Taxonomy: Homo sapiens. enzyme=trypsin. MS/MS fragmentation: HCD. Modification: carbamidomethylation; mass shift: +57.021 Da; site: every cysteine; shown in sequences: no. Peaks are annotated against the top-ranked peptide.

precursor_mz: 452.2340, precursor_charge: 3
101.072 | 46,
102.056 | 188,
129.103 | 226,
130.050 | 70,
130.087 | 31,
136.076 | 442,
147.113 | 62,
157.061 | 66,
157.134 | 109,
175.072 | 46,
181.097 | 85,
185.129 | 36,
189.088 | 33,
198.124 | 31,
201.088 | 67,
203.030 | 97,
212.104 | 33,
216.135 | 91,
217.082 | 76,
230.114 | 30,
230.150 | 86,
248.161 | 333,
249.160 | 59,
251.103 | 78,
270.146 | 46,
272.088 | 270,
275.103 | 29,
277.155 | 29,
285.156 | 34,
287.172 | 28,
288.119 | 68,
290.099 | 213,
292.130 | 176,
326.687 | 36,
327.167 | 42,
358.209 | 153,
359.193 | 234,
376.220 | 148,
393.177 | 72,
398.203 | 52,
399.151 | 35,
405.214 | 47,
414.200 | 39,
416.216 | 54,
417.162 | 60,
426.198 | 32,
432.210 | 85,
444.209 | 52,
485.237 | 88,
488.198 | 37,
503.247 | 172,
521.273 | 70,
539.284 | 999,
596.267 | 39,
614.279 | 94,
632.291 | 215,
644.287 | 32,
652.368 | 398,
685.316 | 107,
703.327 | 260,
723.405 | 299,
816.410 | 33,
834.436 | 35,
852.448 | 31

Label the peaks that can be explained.
m/z 147.11: y1 +K
m/z 248.16: y2 +T
m/z 376.22: y3 +Q
m/z 539.28: y4 +Y
m/z 270.15: y4²⁺
m/z 652.37: y5 +L
m/z 326.69: y5²⁺
m/z 723.41: y6 +A
m/z 852.45: y7 +E
m/z 216.14: b2 +SK
m/z 432.21: b4 +SE
m/z 503.25: b5 +A
m/z 632.29: b6 +E
m/z 703.33: b7 +A
m/z 816.41: b8 +L
m/z 129.10: y1-H2O
m/z 130.09: y1-NH3
m/z 230.15: y2-H2O
m/z 358.21: y3-H2O
m/z 359.19: y3-NH3
m/z 521.27: y4-H2O
m/z 834.44: y7-H2O
m/z 198.12: b2-H2O
m/z 285.16: b3-H2O
m/z 414.20: b4-H2O
m/z 485.24: b5-H2O
m/z 614.28: b6-H2O
m/z 685.32: b7-H2O
m/z 157.13: internal-AL-CO
m/z 185.13: internal-AL
m/z 189.09: internal-SE-CO
m/z 201.09: internal-EA
m/z 212.10: internal-QT-H2O
m/z 217.08: internal-SE
m/z 230.11: internal-QT
m/z 249.16: internal-LY-CO
m/z 277.16: internal-LY
m/z 288.12: internal-SEA
m/z 292.13: internal-YQ
m/z 393.18: internal-YQT
m/z 405.21: internal-LYQ
m/z 416.22: internal-KSEA
m/z 417.16: internal-SEAE
m/z 101.07: Q immonium
m/z 102.06: E immonium
m/z 136.08: Y immonium

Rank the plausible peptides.
SKSEAEALYQTK, probability 99%

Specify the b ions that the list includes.
b2, b4, b5, b6, b7 and b8.

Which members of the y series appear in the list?
y1, y2, y3, y4, y5, y6 and y7.

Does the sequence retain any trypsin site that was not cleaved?
Cleavage did not occur after K2; the total is 1.

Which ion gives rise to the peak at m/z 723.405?
The annotation at m/z 723.405 is y6, which stands for the last 6 residues (ALYQTK), charge 1+.